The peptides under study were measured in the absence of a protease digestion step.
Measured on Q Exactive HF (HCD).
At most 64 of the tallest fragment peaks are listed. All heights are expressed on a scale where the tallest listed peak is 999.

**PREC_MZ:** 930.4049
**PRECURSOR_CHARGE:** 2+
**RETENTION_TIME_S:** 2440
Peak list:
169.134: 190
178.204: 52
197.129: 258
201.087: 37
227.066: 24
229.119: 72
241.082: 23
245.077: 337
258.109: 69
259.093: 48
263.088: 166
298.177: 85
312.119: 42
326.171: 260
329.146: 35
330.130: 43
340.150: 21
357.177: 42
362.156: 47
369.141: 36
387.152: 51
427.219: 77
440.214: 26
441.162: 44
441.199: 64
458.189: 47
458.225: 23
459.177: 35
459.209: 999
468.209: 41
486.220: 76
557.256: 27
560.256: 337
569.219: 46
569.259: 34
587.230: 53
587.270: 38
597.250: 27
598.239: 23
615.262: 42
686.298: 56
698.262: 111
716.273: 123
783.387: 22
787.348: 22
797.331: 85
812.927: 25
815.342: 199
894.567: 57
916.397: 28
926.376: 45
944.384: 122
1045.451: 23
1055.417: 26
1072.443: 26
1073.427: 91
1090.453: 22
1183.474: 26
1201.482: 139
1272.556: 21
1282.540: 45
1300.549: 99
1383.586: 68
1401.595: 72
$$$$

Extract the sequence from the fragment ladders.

At charge 2+, a precursor m/z of 930.4049 gives a neutral mass of 1858.795 Da.

y series (read from the C-terminus; start 19.018, water plus a proton):
y2 263.088: +244.070 = perhaps D + E, or M(+15.99) + P (order unknown)
y3 362.156: +99.068 = V
y4 459.209: +97.053 = P
y5 560.256: +101.047 = T
Intact peptide (MH+) less the final y ion: 1299.55 = residues not identified by this step

For the b series, read from the N-terminus and start from a proton (1.007):
b2 259.093: +258.086 = a gap consistent with E + E
b3 330.130: +71.037 = A
b4 459.177: +129.047 = E
b5 587.230: +128.053 = Q
b6 716.273: +129.043 = E
b7 815.342: +99.069 = V
b8 944.384: +129.042 = E
b9 1073.427: +129.043 = E
b10 1201.482: +128.055 = Q
b11 1300.549: +99.067 = V
b12 1401.595: +101.046 = T

From these steps alone: [258.086]AEQEVEEQVTPV[244.070].

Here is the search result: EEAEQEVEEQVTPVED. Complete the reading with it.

258.086 = EE (calculated 258.085)
244.070 = ED (calculated 244.070)
The whole peptide comes to 1858.796 Da, against 1858.795 measured.

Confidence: 0.99
Peak annotations:
  263.09 y2+
  362.16 y3+
  459.21 y4+
  560.26 y5+
  259.09 b2+
  330.13 b3+
  459.18 b4+
  587.23 b5+
  716.27 b6+
  815.34 b7+
  944.38 b8+
  1073.43 b9+
  1201.48 b10+
  1300.55 b11+
  1401.60 b12+
  245.08 y2-H2O+
  441.20 y4-H2O+
  241.08 b2-H2O+
  312.12 b3-H2O+
  441.16 b4-H2O+
  569.22 b5-H2O+
  698.26 b6-H2O+
  797.33 b7-H2O+
  926.38 b8-H2O+
  1055.42 b9-H2O+
  1183.47 b10-H2O+
  1282.54 b11-H2O+
  1383.59 b12-H2O+
  787.35 a7+
  1272.56 a11+
  169.13 int. PV-CO
  197.13 int. PV
  201.09 int. EA
  229.12 int. EV
  258.11 int. EQ
  298.18 int. VTP
  326.17 int. PVE
  329.15 int. AEQ
  357.18 int. QEV
  369.14 int. EQE-H2O
  387.15 int. EQE
  427.22 int. TPVE
  458.19 int. EAEQ
  458.23 int. EQVT
  486.22 int. EQEV